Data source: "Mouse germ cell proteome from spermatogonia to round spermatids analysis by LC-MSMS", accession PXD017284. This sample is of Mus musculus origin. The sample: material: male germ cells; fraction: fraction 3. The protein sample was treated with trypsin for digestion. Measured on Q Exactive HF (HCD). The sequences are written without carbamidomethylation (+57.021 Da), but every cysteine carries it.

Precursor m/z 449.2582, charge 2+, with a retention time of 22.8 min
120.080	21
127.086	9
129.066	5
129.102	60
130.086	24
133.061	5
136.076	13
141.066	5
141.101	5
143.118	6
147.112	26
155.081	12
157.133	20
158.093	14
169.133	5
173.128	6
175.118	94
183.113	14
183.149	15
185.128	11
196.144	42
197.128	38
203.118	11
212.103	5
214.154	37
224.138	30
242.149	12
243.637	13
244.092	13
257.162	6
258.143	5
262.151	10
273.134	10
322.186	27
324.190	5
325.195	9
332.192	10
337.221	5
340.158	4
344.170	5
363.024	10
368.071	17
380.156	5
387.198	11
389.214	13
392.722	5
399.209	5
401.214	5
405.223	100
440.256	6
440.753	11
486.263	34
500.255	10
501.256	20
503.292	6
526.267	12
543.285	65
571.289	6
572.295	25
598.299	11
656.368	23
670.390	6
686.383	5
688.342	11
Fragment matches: 147.11: y1 +K, 332.19: y3 +GQ, 389.21: y4 +G, 486.26: y5 +P, 243.64: y5(2+), 543.29: y6 +G, 656.37: y7 +I, 242.15: b2 +QL, 129.10: y1-H2O, 130.09: y1-NH3, 257.16: y2-H2O, 258.14: y2-NH3, 224.14: b2-H2O, 337.22: b3-H2O, 214.15: a2, 440.26: parent-H2O(2+), 212.10: internal GPG, 340.16: internal PGGQ
Candidate sequences:
* QLIGPGGQK 0.99
Modifications: none
Theoretical neutral mass: 896.5080 Da
Mass error: -6.8 ppm
Explained intensity: 35%
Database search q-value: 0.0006
Taxon: Mus musculus
Observed mass: 896.502 Da
Residues the ladder does not order: Q1-L2, G7-Q8